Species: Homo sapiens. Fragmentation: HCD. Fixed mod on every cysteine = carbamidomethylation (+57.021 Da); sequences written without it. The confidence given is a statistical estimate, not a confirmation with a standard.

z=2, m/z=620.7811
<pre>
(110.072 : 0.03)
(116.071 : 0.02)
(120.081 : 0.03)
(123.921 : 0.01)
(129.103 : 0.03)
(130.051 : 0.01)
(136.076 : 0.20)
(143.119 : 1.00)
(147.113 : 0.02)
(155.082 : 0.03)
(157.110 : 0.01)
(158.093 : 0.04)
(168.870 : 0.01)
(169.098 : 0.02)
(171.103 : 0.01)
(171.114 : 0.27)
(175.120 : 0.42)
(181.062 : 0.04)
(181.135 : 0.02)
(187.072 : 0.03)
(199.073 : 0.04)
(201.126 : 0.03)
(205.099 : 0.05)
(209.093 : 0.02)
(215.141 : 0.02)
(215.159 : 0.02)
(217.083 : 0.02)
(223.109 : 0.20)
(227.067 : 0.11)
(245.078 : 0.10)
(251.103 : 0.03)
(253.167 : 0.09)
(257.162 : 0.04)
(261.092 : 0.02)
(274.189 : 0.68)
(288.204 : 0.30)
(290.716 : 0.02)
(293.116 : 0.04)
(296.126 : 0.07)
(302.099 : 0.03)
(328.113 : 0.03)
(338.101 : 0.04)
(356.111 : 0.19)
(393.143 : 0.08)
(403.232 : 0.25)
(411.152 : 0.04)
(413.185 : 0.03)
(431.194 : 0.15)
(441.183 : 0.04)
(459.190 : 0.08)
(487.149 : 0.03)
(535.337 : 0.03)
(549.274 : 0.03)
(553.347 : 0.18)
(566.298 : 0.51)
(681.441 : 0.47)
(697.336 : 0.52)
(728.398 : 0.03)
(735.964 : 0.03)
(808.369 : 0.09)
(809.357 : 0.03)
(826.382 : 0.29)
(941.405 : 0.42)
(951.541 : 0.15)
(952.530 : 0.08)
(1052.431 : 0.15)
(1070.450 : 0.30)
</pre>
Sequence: GLEDEMYEVR - very strong
Molecular formula: C52H81N13O20S
Intensity explained: 65%
Bonds covered: 8 of 9
Source protein: Integrator complex subunit 4 (INTS4, Q96HW7)
Position in protein: 382-391
Taxon: Homo sapiens
Neutral mass: 1239.548 Da
Stretches of unproven order: G1-L2
Peak annotations:
  175.120 y1 +R
  274.189 y2 +V
  403.232 y3 +E
  566.298 y4 +Y
  697.336 y5 +M
  826.382 y6 +E
  941.405 y7 +D
  1070.450 y8 +E
  171.114 b2 +GL
  157.110 y1-H2O
  158.093 y1-NH3
  257.162 y2-NH3
  549.274 y4-NH3
  808.369 y6-H2O
  809.357 y6-NH3
  1052.431 y8-H2O
  143.119 a2
  217.083 int(ED-CO)
  227.067 int(ED-H2O)
  245.078 int(ED)
  261.092 int(EM)
  293.116 int(YE)
  136.076 imm. Y